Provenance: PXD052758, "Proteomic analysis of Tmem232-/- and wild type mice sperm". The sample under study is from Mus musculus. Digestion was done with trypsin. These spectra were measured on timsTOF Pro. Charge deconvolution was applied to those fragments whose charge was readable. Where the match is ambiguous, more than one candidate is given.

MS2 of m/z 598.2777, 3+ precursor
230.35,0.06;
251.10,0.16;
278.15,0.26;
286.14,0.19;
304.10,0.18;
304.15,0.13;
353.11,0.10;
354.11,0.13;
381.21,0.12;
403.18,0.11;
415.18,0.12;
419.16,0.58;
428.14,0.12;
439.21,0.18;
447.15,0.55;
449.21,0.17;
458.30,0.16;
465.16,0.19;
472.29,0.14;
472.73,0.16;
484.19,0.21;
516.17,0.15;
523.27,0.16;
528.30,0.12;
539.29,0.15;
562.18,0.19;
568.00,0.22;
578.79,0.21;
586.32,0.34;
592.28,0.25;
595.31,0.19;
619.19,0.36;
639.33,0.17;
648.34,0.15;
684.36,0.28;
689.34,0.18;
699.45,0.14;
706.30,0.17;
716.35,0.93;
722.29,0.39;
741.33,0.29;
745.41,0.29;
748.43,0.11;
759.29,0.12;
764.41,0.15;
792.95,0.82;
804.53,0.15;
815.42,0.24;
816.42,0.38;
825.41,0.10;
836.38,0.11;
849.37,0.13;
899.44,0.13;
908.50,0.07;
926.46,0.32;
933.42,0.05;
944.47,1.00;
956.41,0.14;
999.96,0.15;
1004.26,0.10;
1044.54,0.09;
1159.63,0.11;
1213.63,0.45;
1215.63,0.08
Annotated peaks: y2 +MK = 278.15 | y4 +HL = 528.30 | y6 +MG = 716.35 | y7 +V = 815.42 | y8 +E = 944.47 | y8++ = 472.73 | y11 +GLV = 1213.63 | b4 = 465.16 | b8 = 849.37 | y8-H2O = 926.46 | b4-H2O = 447.15 | b5-H2O = 562.18 | b6-H2O = 619.19 | prec-H2O+++ = 592.28 | internal DGL = 286.14 | internal MGHL = 439.21
Peptide candidates: {"EGDYDGLVEVMGHLMK": "good"}
Chemical formula: C77H121N19O26S2 | Mass error: -3.3 ppm | Share of listed intensity explained: 38% | Organism: Mus musculus | Order not fixed by the main ion series: E1-Y4, G6-V8, M11-G12, H13-L14, M15-K16